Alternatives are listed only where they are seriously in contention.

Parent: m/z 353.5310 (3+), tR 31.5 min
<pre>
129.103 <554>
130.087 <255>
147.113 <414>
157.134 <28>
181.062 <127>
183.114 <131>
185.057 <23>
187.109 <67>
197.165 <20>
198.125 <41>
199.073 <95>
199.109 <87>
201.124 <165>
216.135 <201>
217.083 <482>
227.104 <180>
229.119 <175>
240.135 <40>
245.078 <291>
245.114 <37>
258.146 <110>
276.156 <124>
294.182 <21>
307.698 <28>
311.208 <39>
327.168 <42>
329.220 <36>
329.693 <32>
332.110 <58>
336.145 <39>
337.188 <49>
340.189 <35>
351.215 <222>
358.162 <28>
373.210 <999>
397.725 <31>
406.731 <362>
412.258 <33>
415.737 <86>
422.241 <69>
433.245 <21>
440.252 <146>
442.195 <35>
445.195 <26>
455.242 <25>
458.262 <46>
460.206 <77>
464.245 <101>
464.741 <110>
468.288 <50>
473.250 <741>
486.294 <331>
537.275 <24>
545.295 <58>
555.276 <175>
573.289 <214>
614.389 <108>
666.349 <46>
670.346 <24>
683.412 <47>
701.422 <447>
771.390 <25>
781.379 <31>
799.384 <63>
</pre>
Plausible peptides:
* LDESKLPEK [99%]
PTMs: none
Chemical formula: C46H79N11O17
Mass error: +5.3 ppm
Bonds covered: 8 of 8
Organism: Homo sapiens
Fragment matches:
129.103: y_1-H2O
130.087: y_1-NH3
147.113: y_1
187.109: y_3²⁺
198.125: int SK-H2O
199.073: int ES-H2O
199.109: int PE-CO
201.124: a_2
216.135: int SK
217.083: int ES
227.104: int PE
229.119: b_2
245.078: int DE
258.146: y_2-H2O
276.156: y_2
307.698: y_5²⁺
311.208: int SKL-H2O
329.220: int SKL
332.110: int DES
340.189: int LPE
351.215: y_6²⁺
358.162: b_3
373.210: y_3
406.731: y_7-H2O²⁺
415.737: y_7²⁺
445.195: b_4
458.262: int ESKL
460.206: int DESK
464.245: y_8-H2O²⁺
464.741: y_8-NH3²⁺
468.288: y_4-H2O
473.250: y_8²⁺
486.294: y_4
545.295: a_5
555.276: b_5-H2O
573.289: b_5
614.389: y_5
683.412: y_6-H2O
701.422: y_6

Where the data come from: The sample was sourced from Homo sapiens. Dissociation method: HCD.